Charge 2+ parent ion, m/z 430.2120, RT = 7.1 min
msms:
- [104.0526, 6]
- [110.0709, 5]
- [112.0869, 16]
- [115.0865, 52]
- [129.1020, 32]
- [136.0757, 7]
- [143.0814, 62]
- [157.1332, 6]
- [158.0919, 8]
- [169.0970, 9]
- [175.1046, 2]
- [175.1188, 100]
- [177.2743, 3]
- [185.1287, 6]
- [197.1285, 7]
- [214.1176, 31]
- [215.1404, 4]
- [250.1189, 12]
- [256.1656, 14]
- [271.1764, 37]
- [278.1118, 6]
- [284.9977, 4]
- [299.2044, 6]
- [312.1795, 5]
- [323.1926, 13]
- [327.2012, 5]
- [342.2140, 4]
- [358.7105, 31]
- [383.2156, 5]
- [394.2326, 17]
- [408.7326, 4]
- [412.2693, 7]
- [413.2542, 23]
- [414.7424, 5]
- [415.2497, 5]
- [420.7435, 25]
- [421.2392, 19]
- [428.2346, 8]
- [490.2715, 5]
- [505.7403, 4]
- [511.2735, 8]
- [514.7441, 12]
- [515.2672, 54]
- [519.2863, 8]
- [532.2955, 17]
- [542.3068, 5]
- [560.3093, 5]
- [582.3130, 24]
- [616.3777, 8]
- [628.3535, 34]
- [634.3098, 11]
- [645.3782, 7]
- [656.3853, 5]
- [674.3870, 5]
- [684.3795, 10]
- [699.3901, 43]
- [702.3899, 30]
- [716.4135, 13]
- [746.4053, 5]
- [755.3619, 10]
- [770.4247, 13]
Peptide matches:
#1 NYAQAHR	0.99
Modifications: none
Elemental formula: C36H54N14O11
Matched intensity: 21%
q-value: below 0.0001
Protein's organism: Akkermansia muciniphila
Stretches of unproven order: N1-Y2
Ion assignments:
- 175.1188: y1
- 312.1795: y2
- 383.2156: y3
- 511.2735: y4
- 582.3130: y5
- 278.1118: b2
- 158.0919: y1-NH3
- 250.1189: a2
- 110.0709: imm(H)
- 112.0869: imm(R-NH3)
- 136.0757: imm(Y)
Looks chimeric with: AAALSNRR [z=2] - b2 143.0814, b3 214.1176, b4 327.2012, y4 532.2955, y5 645.3782, b7 684.3795, y6 716.4135

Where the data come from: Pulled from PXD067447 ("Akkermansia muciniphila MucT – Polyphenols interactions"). Derived from Akkermansia muciniphila ATCC BAA-835. Conditions of this sample: strain: MucT (ATCC BAA-835); material: cells; medium: basal medium; treatment: vehicle control; time: 12 h. Peptides were generated by digestion with trypsin. The measurements used Orbitrap Exploris 480 as the mass spectrometer and HCD for fragmentation.